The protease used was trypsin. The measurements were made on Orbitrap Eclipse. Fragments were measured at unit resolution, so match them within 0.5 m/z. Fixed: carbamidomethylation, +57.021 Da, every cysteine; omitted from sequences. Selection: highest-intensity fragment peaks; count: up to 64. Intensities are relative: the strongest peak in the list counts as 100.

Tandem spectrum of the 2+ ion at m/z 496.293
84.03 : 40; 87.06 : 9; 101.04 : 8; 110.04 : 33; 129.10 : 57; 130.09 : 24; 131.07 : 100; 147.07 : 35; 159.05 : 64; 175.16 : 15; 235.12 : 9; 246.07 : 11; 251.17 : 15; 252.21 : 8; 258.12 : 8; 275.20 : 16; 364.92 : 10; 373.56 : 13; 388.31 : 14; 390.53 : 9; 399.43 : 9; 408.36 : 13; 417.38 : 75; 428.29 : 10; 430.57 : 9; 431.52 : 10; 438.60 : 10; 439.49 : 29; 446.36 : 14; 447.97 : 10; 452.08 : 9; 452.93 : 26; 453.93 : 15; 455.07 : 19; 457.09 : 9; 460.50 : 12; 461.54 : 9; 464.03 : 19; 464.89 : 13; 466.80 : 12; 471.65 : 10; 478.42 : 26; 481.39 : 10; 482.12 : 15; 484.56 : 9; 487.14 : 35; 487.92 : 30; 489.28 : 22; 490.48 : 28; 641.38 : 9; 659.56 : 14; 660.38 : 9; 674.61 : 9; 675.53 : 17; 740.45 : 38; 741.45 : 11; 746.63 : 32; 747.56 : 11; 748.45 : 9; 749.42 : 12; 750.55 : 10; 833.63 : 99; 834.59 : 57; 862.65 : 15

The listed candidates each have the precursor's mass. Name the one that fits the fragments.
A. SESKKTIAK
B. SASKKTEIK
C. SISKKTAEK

Choice B (SASKKTEIK). b and y ion matches: 3 for A, 10 for B and 3 for C.

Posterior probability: 0.98
Fragment annotation:
y1	147.07
y4	490.48
y6	746.63
y7	833.63
y7^2	417.38
y8^2	452.93
b2	159.05
y1-H2O	129.10
a2	131.07
b3 or y4^2	246.07
precursor-H2O^2	487.14
y6 13C	747.56
y7 13C	834.59